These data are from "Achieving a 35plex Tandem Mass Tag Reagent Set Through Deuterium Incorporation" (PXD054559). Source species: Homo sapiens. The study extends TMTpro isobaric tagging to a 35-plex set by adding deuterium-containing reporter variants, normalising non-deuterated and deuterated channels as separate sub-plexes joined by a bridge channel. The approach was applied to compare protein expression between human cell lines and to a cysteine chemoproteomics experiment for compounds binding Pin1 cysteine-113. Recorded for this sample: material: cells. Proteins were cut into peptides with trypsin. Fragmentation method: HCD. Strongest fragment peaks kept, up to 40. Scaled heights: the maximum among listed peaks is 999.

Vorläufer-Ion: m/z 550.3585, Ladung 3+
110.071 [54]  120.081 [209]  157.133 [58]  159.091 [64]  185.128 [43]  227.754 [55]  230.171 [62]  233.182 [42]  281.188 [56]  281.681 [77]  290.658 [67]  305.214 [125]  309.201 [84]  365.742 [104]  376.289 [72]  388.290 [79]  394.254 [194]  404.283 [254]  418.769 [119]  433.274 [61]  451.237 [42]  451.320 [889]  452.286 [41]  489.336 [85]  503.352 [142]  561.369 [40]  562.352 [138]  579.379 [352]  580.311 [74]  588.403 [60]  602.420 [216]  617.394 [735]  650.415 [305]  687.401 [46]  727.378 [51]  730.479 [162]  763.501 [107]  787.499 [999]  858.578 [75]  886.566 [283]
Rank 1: [TMTpro]-VVNLGVLAQK[TMTpro] (near certain)
Chemical formula: C63[13C]14H135N15[15N]4O19
Error: +0.2 ppm
Intensity explained: 72%
Backbone bonds with an ion: 9 of 9
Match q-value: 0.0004
Protein: WD repeat-containing protein 36 (WDR36, Q8NI36)
Neutral mass: 1648.054 Da
Fragment assignments:
110.071 [54](unknown)  120.081 [209](unknown)  157.133 [58](int(LA-CO))  159.091 [64](unknown)  185.128 [43](int(LA))  227.754 [55](unknown)  230.171 [62](unknown)  233.182 [42](unknown)  281.188 [56](unknown)  281.681 [77](y2-NH3^2+)  290.658 [67](unknown)  305.214 [125](tag ion)  309.201 [84](unknown)  365.742 [104](unknown)  376.289 [72](a1)  388.290 [79](unknown)  394.254 [194](unknown)  404.283 [254](b1)  418.769 [119](unknown)  433.274 [61](unknown)  451.237 [42](unknown)  451.320 [889](y1)  452.286 [41](unknown)  489.336 [85](unknown)  503.352 [142](b2)  561.369 [40](y2-H2O)  562.352 [138](y2-NH3)  579.379 [352](y2)  580.311 [74](unknown)  588.403 [60](unknown)  602.420 [216](unknown)  617.394 [735](b3)  650.415 [305](y3)  687.401 [46](unknown)  727.378 [51](unknown)  730.479 [162](b4)  763.501 [107](y4)  787.499 [999](b5)  858.578 [75](a6)  886.566 [283](b6)